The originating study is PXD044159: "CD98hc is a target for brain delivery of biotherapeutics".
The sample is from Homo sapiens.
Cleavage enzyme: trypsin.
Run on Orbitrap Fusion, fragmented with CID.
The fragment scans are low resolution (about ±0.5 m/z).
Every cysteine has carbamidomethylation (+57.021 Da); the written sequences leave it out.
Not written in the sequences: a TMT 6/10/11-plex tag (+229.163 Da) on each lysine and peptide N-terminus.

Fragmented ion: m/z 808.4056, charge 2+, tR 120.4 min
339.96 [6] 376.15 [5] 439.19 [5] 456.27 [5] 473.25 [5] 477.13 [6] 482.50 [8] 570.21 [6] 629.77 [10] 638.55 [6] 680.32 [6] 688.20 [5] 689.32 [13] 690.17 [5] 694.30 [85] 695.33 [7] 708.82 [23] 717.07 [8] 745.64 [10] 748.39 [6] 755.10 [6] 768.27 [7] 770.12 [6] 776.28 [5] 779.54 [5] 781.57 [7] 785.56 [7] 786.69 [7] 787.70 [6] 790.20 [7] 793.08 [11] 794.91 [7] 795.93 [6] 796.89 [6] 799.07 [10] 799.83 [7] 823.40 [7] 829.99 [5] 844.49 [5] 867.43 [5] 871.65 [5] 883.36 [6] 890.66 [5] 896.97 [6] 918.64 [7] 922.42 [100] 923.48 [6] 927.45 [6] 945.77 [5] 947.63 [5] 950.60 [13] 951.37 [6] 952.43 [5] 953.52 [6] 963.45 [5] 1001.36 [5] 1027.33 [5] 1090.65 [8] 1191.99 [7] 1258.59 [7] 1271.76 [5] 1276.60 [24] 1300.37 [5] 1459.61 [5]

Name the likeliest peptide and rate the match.
* YSDVEVPASVTGY (prob. 99%)

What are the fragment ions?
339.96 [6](y(3)) 376.15 [5](?) 439.19 [5](y(4)) 456.27 [5](?) 473.25 [5](?) 477.13 [6](?) 482.50 [8](?) 570.21 [6](?) 629.77 [10](?) 638.55 [6](?) 680.32 [6](?) 688.20 [5](?) 689.32 [13](?) 690.17 [5](?) 694.30 [85](y(7) or b(4)) 695.33 [7](?) 708.82 [23](?) 717.07 [8](?) 745.64 [10](?) 748.39 [6](?) 755.10 [6](?) 768.27 [7](?) 770.12 [6](?) 776.28 [5](?) 779.54 [5](?) 781.57 [7](?) 785.56 [7](?) 786.69 [7](?) 787.70 [6](?) 790.20 [7](?) 793.08 [11](?) 794.91 [7](?) 795.93 [6](?) 796.89 [6](?) 799.07 [10](parent-H2O 2+) 799.83 [7](?) 823.40 [7](b(5)) 829.99 [5](?) 844.49 [5](?) 867.43 [5](?) 871.65 [5](?) 883.36 [6](?) 890.66 [5](?) 896.97 [6](?) 918.64 [7](?) 922.42 [100](y(9)) 923.48 [6](y(9) isotope) 927.45 [6](?) 945.77 [5](?) 947.63 [5](?) 950.60 [13](?) 951.37 [6](?) 952.43 [5](?) 953.52 [6](?) 963.45 [5](?) 1001.36 [5](?) 1027.33 [5](?) 1090.65 [8](b(8)) 1191.99 [7](?) 1258.59 [7](b(10)-H2O) 1271.76 [5](?) 1276.60 [24](b(10)) 1300.37 [5](?) 1459.61 [5](?)